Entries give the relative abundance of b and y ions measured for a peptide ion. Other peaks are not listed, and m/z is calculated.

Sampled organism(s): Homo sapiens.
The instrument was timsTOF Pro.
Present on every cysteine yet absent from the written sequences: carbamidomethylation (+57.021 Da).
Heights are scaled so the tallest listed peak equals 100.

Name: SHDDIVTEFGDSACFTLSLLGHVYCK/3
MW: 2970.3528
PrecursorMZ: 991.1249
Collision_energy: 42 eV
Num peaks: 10
455.152 33 b4
568.236 76 b5
667.305 54 b6
687.794 71 b13(2+)
719.382 100 y12(2+)
763.356 97 y6
876.440 100 y7
891.867 84 b16(2+)
897.395 16 b8
1153.035 97 y20(2+)

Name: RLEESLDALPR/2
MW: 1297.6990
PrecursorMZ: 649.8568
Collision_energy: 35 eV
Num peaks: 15
272.172 76 y2
385.256 36 y3
399.235 42 b3
456.293 100 y4
528.278 30 b4
615.310 8 b5
684.404 17 y6
771.436 16 y7
843.421 61 b7
900.479 45 y8
914.458 9 b8
1027.542 8 b9
1029.521 17 y9
1124.595 45 b10
1142.605 35 y10

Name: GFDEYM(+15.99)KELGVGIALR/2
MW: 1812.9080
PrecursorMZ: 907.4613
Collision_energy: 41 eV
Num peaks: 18
288.203 30 y2
320.124 26 b3
359.240 22 y3
449.167 62 b4
472.324 36 y4
529.346 41 y5
612.230 30 b5
628.414 38 y6
685.436 100 y7
759.265 40 b6
798.520 19 y8
887.360 41 b7
927.562 29 y9
1016.403 6 b8
1055.657 19 y10
1285.577 16 b11
1365.756 12 y12
1609.825 29 y14

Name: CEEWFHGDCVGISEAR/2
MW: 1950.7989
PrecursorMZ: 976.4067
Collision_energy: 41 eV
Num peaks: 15
290.081 51 b2
375.199 80 y3
419.123 86 b3
462.231 74 y4
605.202 69 b4
632.336 43 y6
752.271 72 b5
889.330 65 b6
891.435 86 y8
946.351 37 b7
1006.462 100 y9
1061.378 75 b8
1063.484 38 y10
1200.543 62 y11
1320.477 72 b10

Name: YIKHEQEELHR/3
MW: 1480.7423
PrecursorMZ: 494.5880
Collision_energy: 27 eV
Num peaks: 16
277.155 56 b2
312.178 81 y2
425.262 20 y3
464.730 35 b7(2+)
539.257 89 y8(2+)
542.309 13 b4
554.305 84 y4
585.793 78 b9(2+)
603.305 50 y9(2+)
659.847 62 y10(2+)
671.351 22 b5
683.347 38 y5
811.406 28 y6
940.448 100 y7
1057.495 9 b8
1077.507 9 y8

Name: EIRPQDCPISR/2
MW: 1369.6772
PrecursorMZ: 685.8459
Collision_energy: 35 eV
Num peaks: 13
262.151 45 y2
399.235 34 b3
472.288 100 y4
624.346 22 b5
632.318 56 y5
739.373 51 b6
747.345 27 y6
899.404 60 b7
972.457 35 y8
996.457 51 b8
1109.541 58 b9
1128.558 30 y9
1196.573 68 b10

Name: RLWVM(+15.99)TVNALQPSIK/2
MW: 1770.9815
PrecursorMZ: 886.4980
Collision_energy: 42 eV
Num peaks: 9
260.197 100 y2
444.282 86 y4
572.340 30 y5
685.424 38 y6
756.461 35 y7
870.504 49 y8
1087.572 29 b9
1200.656 11 b10
1328.714 43 b11

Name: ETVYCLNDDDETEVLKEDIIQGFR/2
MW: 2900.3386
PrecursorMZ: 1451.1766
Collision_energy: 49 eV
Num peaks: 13
322.187 69 y2
330.166 100 b3
379.209 92 y3
507.267 16 y4
620.352 66 y5
733.436 56 y6
848.462 18 y7
977.505 20 y8
1105.600 82 y9
1110.441 16 b9
1218.684 62 y10
1225.468 56 b10
1446.795 34 y12

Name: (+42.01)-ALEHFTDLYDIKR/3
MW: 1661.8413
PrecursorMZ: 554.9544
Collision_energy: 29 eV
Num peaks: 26
208.653 13 y3(2+)
227.139 13 b2
303.214 12 y2
347.698 22 y5(2+)
356.182 10 b3
404.240 13 y6(2+)
416.298 16 y3
428.695 11 b7(2+)
493.241 7 b4
512.277 5 y8(2+)
531.325 100 y4
585.811 7 y9(2+)
640.309 9 b5
654.341 7 y10(2+)
694.388 19 y5
718.862 12 y11(2+)
741.357 12 b6
775.404 15 y12(2+)
807.472 6 y6
856.384 11 b7
922.499 5 y7
969.468 7 b8
1023.547 8 y8
1132.531 4 b9
1170.615 7 y9
1360.642 3 b11

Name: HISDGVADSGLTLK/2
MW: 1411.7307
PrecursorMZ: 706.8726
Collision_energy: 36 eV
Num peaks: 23
251.150 94 b2
260.197 46 y2
338.182 35 b3
361.245 50 y3
453.209 41 b4
474.329 40 y4
510.231 39 b5
531.350 23 y5
609.299 45 b6
618.382 100 y6
680.336 14 b7
733.409 43 y7
795.363 74 b8
804.446 66 y8
882.395 13 b9
939.417 29 b10
960.536 32 y10
1052.501 25 b11
1075.563 32 y11
1153.548 37 b12
1162.595 95 y12
1266.632 25 b13
1275.679 48 y13

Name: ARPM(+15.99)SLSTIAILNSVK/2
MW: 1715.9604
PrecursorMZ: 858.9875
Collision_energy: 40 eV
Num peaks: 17
228.146 31 b2
246.181 18 y2
333.213 38 y3
447.256 21 y4
559.266 50 b5
560.340 100 y5
672.350 36 b6
673.424 37 y6
744.461 32 y7
759.382 20 b7
857.545 31 y8
860.429 38 b8
973.514 27 b9
1044.551 43 b10
1045.625 29 y10
1157.635 20 b11
1270.719 43 b12

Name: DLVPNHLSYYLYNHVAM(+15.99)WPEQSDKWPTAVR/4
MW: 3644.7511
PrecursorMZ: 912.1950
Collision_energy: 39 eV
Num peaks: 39
229.118 52 b2
272.166 33 y5(2+)
328.187 29 b3
365.206 31 y6(2+)
429.253 63 y7(2+)
446.272 37 y4
530.283 30 y9(2+)
539.282 60 b5
543.325 100 y5
594.312 32 y10(2+)
658.338 32 b11(2+)
658.833 41 y11(2+)
676.341 30 b6
707.360 44 y12(2+)
729.404 38 y6
789.425 26 b7
800.399 36 y13(2+)
857.499 13 y7
865.420 32 b14(2+)
873.917 54 y14(2+)
876.457 23 b8
909.436 6 y15(2+)
914.954 33 b15(2+)
950.473 32 b16(2+)
958.970 41 y16(2+)
972.526 25 y8
1023.991 34 b17(2+)
1027.499 7 y17(2+)
1039.521 12 b9
1059.558 22 y9
1084.521 16 y18(2+)
1117.030 63 b18(2+)
1166.052 5 y19(2+)
1230.078 21 b20(2+)
1316.659 15 y11
1395.137 21 b23(2+)
1413.712 5 y12
1459.184 12 b24(2+)
1485.716 31 y24(2+)

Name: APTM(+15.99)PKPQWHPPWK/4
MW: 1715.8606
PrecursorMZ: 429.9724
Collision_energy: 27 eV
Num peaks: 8
333.192 32 y2
430.245 67 y3
527.298 64 y4
538.277 62 y8(2+)
650.851 100 y10(2+)
664.357 31 y5
867.439 14 b8
1075.547 32 y8